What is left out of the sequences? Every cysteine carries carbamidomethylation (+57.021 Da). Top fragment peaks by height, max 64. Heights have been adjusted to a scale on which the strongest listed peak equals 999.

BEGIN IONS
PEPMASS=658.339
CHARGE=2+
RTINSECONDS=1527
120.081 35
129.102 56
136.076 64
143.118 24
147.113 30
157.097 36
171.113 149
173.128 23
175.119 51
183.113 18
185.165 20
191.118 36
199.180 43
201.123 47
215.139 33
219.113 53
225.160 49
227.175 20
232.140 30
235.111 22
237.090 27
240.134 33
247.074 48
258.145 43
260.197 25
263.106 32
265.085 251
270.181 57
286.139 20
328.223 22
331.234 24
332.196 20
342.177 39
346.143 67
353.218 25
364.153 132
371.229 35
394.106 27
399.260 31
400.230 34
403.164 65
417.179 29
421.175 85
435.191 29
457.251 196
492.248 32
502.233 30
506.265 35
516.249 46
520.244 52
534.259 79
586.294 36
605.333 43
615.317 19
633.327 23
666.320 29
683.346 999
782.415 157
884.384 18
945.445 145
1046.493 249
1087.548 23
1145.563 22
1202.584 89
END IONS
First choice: IGVTM[Dioxidation]VPEGPAGR (90%)
Mods: dioxidation on M5
Molecular formula: C55H94N16O19S
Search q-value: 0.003
Taxon: Acetivibrio thermocellus
Measured neutral mass: 1314.663 Da
Order taken from the database: P10-A11
Matched peaks: {"175.119": "y1 +R", "232.140": "y2 +G", "400.230": "y4 +PA", "457.251": "y5 +G", "586.294": "y6 +E", "683.346": "y7 +P", "342.177": "y7(2+)", "782.415": "y8 +V", "945.445": "y9 +M[Dioxidation]", "1046.493": "y10 +T", "1145.563": "y11 +V", "1202.584": "y12 +G", "171.113": "b2 +IG", "270.181": "b3 +V", "371.229": "b4 +T", "534.259": "b5 +M[Dioxidation]", "633.327": "b6 +V", "666.320": "y7-17", "353.218": "b4-18", "516.249": "b5-18", "615.317": "b6-18", "143.118": "a2", "506.265": "a5", "605.333": "a6", "129.102": "GV-28 internal", "157.097": "GV internal", "173.128": "VT-28 internal", "183.113": "VT-18 internal", "201.123": "VT internal", "235.111": "M[Dioxidation]V-28 internal", "237.090": "TM[Dioxidation]-28 internal", "240.134": "GVT-18 internal", "247.074": "TM[Dioxidation]-18 internal", "258.145": "GVT internal", "263.106": "M[Dioxidation]V internal", "265.085": "TM[Dioxidation] internal", "346.143": "VTM[Dioxidation]-18 internal", "364.153": "VTM[Dioxidation] internal", "421.175": "GVTM[Dioxidation] internal"}

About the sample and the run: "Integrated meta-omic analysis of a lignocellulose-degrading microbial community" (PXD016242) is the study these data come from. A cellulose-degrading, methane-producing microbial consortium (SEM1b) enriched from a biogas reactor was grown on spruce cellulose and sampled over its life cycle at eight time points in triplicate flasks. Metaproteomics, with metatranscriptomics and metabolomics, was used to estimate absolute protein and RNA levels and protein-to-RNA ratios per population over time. Sample details: organism: SEM1b microbial consortium (Ruminiclostridium thermocellum, Coprothermobacter proteolyticus, Methanothermobacter thermautotrophicus and others); material: cells from culture; medium: spruce cellulose medium; time: 23 h. Proteolysis was carried out with trypsin. The measurements used Q Exactive as the mass spectrometer and HCD for fragmentation.